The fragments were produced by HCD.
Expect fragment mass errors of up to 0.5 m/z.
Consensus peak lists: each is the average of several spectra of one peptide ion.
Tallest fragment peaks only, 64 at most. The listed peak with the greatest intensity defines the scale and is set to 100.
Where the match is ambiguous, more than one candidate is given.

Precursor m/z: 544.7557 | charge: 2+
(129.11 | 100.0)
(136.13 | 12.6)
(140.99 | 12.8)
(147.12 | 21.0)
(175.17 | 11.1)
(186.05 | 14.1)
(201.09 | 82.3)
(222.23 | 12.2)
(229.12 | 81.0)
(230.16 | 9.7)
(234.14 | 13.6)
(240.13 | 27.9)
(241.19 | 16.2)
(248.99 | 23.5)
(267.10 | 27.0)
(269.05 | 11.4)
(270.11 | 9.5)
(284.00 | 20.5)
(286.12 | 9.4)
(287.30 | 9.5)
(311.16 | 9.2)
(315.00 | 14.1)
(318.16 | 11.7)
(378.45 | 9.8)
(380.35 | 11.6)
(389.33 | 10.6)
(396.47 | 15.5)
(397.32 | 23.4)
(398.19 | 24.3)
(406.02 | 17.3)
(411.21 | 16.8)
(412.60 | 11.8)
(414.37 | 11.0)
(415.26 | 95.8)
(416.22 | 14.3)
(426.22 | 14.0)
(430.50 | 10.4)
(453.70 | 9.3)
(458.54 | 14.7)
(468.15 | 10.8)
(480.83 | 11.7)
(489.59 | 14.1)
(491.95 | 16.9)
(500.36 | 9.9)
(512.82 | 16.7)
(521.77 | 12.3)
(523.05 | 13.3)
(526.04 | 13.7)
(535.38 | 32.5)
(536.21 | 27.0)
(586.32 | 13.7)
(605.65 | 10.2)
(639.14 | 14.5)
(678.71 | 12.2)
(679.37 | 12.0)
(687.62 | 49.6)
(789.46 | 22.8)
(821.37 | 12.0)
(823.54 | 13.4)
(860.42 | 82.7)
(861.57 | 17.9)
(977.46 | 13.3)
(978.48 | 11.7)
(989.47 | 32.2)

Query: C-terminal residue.
Lysine, K.

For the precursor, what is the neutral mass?
It comes to 1087.497 Da, via (m/z − 1.00728) × 2.

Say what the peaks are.
m/z 147.12: y1
m/z 318.16: y3
m/z 415.26: y4
m/z 789.46: y7
m/z 860.42: y8
m/z 989.47: y9
m/z 229.12: b2
m/z 414.37: b4
m/z 129.11: y1-H2O
m/z 398.19: y4-NH3
m/z 201.09: a2
m/z 397.32: y4-H2O or b4-NH3
m/z 535.38: p-H2O²⁺
m/z 416.22: y4 isotope
m/z 861.57: y8 isotope

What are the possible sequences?
VEANEMPGNK
Reliability: 0.99

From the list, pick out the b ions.
b2 and b4.

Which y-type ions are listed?
y1, y3, y4, y7, y8 and y9.

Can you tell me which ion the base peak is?
m/z: 129.11 | Ion: y1-H2O | Description: the last residue (K), charge 1+ after loss of water

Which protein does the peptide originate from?
Sensor histidine kinase YpdA (ypdA, P0AA93), residues 508 to 517.